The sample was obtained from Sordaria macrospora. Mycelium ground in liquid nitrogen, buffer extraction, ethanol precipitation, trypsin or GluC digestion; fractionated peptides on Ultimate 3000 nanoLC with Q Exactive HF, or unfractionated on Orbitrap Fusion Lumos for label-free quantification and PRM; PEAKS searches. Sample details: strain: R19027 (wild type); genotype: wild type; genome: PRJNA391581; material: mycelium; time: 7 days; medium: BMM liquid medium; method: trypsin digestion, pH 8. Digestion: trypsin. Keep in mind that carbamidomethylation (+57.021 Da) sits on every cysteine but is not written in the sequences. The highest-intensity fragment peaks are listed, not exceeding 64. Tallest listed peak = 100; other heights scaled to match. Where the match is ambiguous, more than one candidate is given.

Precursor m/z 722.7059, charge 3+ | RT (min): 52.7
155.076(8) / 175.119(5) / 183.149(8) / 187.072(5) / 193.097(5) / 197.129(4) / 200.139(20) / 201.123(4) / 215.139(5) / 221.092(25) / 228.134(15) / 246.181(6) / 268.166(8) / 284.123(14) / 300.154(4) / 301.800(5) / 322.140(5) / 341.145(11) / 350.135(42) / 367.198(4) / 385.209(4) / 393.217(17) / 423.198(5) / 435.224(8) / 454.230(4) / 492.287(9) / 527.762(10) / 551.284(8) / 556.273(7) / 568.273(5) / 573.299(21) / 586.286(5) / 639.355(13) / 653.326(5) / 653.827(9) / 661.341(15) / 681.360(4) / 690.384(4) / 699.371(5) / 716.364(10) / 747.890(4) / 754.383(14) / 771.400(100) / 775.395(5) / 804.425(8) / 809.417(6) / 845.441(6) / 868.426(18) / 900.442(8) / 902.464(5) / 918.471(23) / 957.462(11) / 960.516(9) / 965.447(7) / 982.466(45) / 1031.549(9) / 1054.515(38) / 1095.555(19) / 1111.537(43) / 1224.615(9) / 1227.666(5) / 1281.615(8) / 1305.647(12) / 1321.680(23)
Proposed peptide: NLSTTSIQPLGPGEPTPATER
Estimated probability: 0.99
Modifications: none | Monoisotopic mass: 2165.0964 Da | Error: -0.3 ppm | Bond coverage: 10 of 20 | Protein: Uncharacterized protein (SMACR_08856, A0A8S8ZE45) | Residues: 131-151 | Organism: Sordaria macrospora | Observed mass: 2165.096 Da
Matched peaks: y1 at 175.12, GE internal at 187.07, a2 at 200.14, LS internal at 201.12, b2 at 228.13, PLG internal at 268.17, PGE internal at 284.12, GPGE internal at 341.15, PTPA internal at 367.20, y10++ at 527.76, PLGPGE internal at 551.28, y11++ at 556.27, y5 at 573.30, b6-H2O at 586.29, y13++ at 661.34, b7-H2O at 699.37, y14-H2O++ at 716.36, y7 at 771.40, b8 at 845.44, y8 at 900.44, y9 at 957.46, y10 at 1054.52, y11 at 1111.54, y12 at 1224.62, y13 at 1321.68
Probably co-isolated: YGEINNDFVM[Oxidation]VK (2+, m/z 722.84): b2 at 221.09, y2 at 246.18, b3 at 350.14, y3 at 393.22, y4 at 492.29, y5 at 639.36, y6 at 754.38, y7 at 868.43, y8 at 982.47, y9 at 1095.56, y11 at 1281.62